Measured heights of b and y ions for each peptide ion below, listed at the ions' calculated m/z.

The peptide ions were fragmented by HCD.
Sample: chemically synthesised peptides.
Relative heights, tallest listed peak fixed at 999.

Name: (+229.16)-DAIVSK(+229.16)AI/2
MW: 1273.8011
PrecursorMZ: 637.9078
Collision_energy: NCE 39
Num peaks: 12
345.197 939 b1
416.234 889 b2
529.318 999 b3
536.842 400 b6++
560.397 200 y3
572.361 340 b7++
628.387 659 b4
647.429 579 y4
715.419 220 b5
746.497 460 y5
859.581 160 y6
930.619 280 y7

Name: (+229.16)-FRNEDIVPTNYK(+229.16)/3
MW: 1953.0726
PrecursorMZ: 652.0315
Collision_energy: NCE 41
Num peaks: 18
267.173 20 b2++
324.195 10 b3++
376.276 170 y1
377.239 20 b1
388.716 60 b4++
426.245 10 y5++
446.230 999 b5++
502.772 90 b6++
533.340 20 b2
539.339 120 y2
552.306 30 b7++
653.382 150 y3
754.430 110 y4
776.425 20 b4
851.482 180 y5
891.452 300 b5
1004.536 70 b6
1103.605 20 b7

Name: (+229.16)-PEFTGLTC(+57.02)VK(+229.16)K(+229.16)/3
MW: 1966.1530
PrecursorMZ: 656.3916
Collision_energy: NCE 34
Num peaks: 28
327.223 30 b1
367.270 90 y2++
376.276 819 y1
416.805 110 y3++
456.266 999 b2
496.820 280 y4++
547.344 270 y5++
603.334 450 b3
603.886 110 y6++
632.397 310 y7++
682.920 290 y8++
704.382 340 b4
733.534 450 y2
756.455 460 y9++
761.403 609 b5
796.450 150 b10++
820.976 130 y10++
832.602 200 y3
874.487 390 b6
975.535 280 b7
992.633 330 y4
1093.680 430 y5
1135.566 250 b8
1234.634 150 b9
1263.786 330 y7
1364.834 260 y8
1511.902 70 y9
1640.945 100 y10

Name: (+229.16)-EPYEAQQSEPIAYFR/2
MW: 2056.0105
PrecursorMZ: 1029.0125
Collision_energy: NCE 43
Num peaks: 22
175.119 390 y1
322.187 110 y2
359.213 999 b1
456.266 160 b2
485.251 90 y3
556.288 150 y4
619.329 150 b3
669.372 30 y5
748.371 380 b4
766.425 609 y6
819.409 210 b5
895.467 60 y7
947.467 140 b6
982.499 110 y8
1075.526 50 b7
1110.558 60 y9
1162.558 40 b8
1238.616 50 y10
1291.600 50 b9
1309.654 100 y11
1438.696 50 y12
1698.812 100 y14

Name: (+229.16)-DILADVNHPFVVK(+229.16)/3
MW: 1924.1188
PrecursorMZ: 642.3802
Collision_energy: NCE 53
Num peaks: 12
345.197 999 b1
376.276 350 y1
458.281 460 b2
475.344 210 y2
571.365 260 b3
574.413 80 y3
642.402 110 b4
721.481 40 y4
757.429 400 b5
818.534 20 y5
856.498 20 b6
970.541 20 b7

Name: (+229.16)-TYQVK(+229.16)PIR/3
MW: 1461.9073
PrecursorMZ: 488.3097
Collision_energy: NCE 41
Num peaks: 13
175.119 999 y1
288.203 90 y2
331.218 120 b1
385.256 170 y3
421.295 30 y5++
485.324 40 y6++
494.281 140 b2
539.837 280 b5++
566.856 70 y7++
622.340 270 b3
721.408 110 b4
742.514 50 y4
841.582 40 y5

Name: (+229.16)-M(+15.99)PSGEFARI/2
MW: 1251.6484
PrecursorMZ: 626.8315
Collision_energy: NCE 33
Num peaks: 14
132.102 50 y1
288.203 40 y2
359.240 40 y3
377.206 899 b1
438.732 40 y8++
506.309 430 y4
561.290 470 b3
618.312 150 b4
692.373 130 y6
747.354 300 b5
779.405 50 y7
876.457 999 y8
894.423 110 b6
965.460 80 b7

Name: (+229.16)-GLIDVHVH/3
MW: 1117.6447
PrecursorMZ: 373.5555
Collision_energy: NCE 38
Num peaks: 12
156.077 519 y1
196.606 190 y3++
246.140 50 y4++
255.145 260 y2
287.192 879 b1
392.204 130 y3
400.276 999 b2
491.272 20 y4
513.360 140 b3
606.299 30 y5
628.387 340 b4
727.455 20 b5